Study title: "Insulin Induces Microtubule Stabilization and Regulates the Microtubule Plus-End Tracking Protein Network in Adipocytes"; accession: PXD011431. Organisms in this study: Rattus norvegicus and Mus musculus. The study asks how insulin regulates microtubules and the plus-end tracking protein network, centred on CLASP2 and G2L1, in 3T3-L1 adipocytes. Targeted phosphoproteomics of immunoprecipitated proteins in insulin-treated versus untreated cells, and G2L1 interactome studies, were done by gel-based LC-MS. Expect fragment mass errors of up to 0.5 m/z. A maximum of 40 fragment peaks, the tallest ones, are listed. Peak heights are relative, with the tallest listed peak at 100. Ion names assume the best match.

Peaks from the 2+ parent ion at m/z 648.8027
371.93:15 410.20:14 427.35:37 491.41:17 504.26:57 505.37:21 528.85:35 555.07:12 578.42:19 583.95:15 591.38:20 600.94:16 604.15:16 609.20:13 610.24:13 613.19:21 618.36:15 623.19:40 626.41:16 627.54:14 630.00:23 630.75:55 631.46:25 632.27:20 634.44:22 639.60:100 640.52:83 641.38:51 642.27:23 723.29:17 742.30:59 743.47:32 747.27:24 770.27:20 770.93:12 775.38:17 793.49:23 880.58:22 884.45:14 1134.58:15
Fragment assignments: y4 = 504.26; y5 = 641.38; y6 = 742.30; y6²⁺ = 371.93; y8²⁺ = 528.85; b3 = 427.35; b4 = 555.07; b6 = 793.49; b7 = 880.58; b3-NH3 = 410.20; b6-H2O = 775.38; precursor-H2O²⁺ = 639.60; y4 M+1 = 505.37; y5 M+1 = 642.27; y6 M+1 = 743.47
Plausible peptides: {"[Gln->pyro-Glu]-QEWQTHSLER": "99%"}
Modified residues: cyclisation to pyroglutamate on the N-terminus | Chemical formula: C56H81N17O19 | Theoretical neutral mass: 1295.5895 Da | Precursor error: +1.1 ppm | Explained intensity: 48% | Measured neutral mass: 1295.591 Da